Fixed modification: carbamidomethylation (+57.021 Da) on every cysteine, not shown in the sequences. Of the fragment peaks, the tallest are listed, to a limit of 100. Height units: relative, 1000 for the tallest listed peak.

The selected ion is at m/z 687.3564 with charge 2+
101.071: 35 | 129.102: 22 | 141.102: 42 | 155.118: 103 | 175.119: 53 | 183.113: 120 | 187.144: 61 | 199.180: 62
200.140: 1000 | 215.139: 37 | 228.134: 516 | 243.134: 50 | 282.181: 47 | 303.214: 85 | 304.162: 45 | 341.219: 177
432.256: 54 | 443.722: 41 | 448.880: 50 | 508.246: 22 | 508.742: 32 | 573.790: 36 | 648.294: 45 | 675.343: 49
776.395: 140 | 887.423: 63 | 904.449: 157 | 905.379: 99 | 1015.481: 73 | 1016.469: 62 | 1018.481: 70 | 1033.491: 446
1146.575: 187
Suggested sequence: NLIEQTNEERK
Conf.: confident, 99%
Mods: none | Chemical formula: C56H96N18O22 | Intensity explained: 80% | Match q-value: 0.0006 | From protein: Clusterin (CLU, Q29482) | Species: Equus caballus | Observed mass: 1372.698 Da | Order not shown by the fragments: N1-L2, N7-E8, R10-K11
Identified fragments: {"y2": 303.214, "y3": 432.256, "y5": 675.343, "y6": 776.395, "y7": 904.449, "y8": 1033.491, "y9": 1146.575, "y9^2": 573.790, "b2": 228.134, "b3": 341.219, "y1-H2O": 129.102, "y7-NH3": 887.423, "y7-H2O^2": 443.722, "y8-H2O": 1015.481, "y8-NH3": 1016.469, "y8-H2O^2": 508.246, "a2": 200.140, "internal IE-CO": 215.139, "internal IE": 243.134, "immonium Q": 101.071}

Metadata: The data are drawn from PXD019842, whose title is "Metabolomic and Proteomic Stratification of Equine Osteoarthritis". Source organism: Equus caballus. Sample conditions: material: synovial fluid; extract: native (no depletion). The digestion used trypsin. Source instrument: Q Exactive.